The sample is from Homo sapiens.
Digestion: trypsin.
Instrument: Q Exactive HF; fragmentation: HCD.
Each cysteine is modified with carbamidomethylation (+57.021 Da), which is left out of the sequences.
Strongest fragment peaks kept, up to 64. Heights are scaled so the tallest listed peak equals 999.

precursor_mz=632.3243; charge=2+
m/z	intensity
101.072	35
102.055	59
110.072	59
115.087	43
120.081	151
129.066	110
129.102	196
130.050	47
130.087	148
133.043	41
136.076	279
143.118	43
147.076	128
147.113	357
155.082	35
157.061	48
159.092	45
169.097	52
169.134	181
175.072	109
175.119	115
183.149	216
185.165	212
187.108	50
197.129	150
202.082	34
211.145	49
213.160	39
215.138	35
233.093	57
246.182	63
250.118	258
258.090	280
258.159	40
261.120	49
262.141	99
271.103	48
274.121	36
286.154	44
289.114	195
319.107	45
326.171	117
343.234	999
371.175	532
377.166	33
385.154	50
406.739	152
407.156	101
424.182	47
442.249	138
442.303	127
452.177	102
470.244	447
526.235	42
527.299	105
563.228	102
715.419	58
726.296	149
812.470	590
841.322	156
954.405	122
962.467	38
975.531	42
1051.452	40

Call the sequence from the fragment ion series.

Converting the precursor at m/z 632.3243 (2+) to neutral mass gives 1262.634 Da.

Series: y; read from: C-terminus; start: water plus a proton (19.018):
y1 147.113: +128.095 = K
y2 246.182: +99.069 = V
y3 343.234: +97.052 = P
y4 442.303: +99.069 = V
y6 715.419: +273.116 = a gap consistent with C(+57.02) + L/I, or S + W
y7 812.470: +97.051 = P
y8 975.531: +163.061 = Y
Remainder from the last y ion to MH+: 288.11 = a gap consistent with C(+57.02) + K

Here is the b series, read from the N-terminus and starting from a proton (1.007):
b2 175.072: +174.065 = possibly S + S
b3 289.114: +114.042 = N
b4 452.177: +163.063 = Y

Together the steps give <gap 174.065>NYP<gap 273.116>VPVK, with each open stretch written as its mass.

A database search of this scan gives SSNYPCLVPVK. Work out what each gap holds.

The gap of 174.065 is SS, calculated 174.064.
The gap of 273.116 is C[Carbamidomethyl]L, calculated 273.115.
Whole peptide: calculated 1262.633 Da, measured 1262.634.

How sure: very high, 99%
Peaks accounted for: 343.234 [y3], 812.470 [y7], 371.175 [int. PCL], 470.244 [int. PCLV], 147.113 [y1], 258.090 [int. PC], 136.076 [imm(Y)], 185.165 [int. LV-CO], 129.102 [y1-H2O], 289.114 [b3], 169.134 [int. VP-CO], 406.739 [y7++], 197.129 [int. VP], 130.087 [y1-NH3], 147.076 [a2], 442.303 [y4], 175.072 [b2], 452.177 [b4], 246.182 [y2], 715.419 [y6], 261.120 [a3], 271.103 [b3-H2O], 157.061 [b2-H2O], 424.182 [a4], 975.531 [y8], 133.043 [imm(C(cam))], 213.160 [int. LV], 274.121 [int. CL], 202.082 [int. SN]